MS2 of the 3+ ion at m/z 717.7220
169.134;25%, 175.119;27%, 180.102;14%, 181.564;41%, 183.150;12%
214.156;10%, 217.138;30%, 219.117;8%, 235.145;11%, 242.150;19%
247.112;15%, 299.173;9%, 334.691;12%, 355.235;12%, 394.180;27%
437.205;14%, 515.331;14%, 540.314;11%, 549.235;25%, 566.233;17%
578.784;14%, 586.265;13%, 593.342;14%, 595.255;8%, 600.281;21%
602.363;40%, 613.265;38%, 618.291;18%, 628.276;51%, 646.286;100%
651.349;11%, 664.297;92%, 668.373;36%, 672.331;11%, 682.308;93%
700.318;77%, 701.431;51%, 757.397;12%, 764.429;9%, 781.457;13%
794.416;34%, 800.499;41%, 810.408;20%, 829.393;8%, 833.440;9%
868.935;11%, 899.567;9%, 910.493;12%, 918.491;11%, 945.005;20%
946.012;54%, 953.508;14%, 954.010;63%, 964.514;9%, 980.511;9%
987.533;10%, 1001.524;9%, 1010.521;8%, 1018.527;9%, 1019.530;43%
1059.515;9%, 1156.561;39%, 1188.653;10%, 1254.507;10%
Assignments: y6 (672.331), y10 (1059.515), y11 +P (1156.561), y11^2 (578.784), b2 +K(+42.01)A (242.150), b3 +L (355.235), b5 +AN (540.314), b6 +Q (668.373), b6^2 (334.691), b7 +L (781.457), b18^2 (953.508), b6-NH3 (651.349), b7-NH3 (764.429), a2 (214.156)
Assignment: K(+42.01)ALANQLLTPSSNVSTHTLN [probable]
Molecular formula: C92H155N27O32
Theoretical neutral mass: 2150.1331 Da
Explained intensity: 14%
Backbone bonds with an ion: 9 of 19
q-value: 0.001
Protein: DNA-directed RNA polymerase I subunit RPA190 (RPA190, P10964)
Taxon: Saccharomyces cerevisiae
Specificity: one end was not made by the enzyme
Residues the ladder does not order: K1-A2, A4-N5, L8-T9, S11-V14, S15-T18, L19-N20

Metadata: The sample was taken from Saccharomyces cerevisiae. Sample conditions: material: cells; medium: medium lacking leucine and uracil. Digested with trypsin. Data were collected with HCD fragmentation on Orbitrap Eclipse.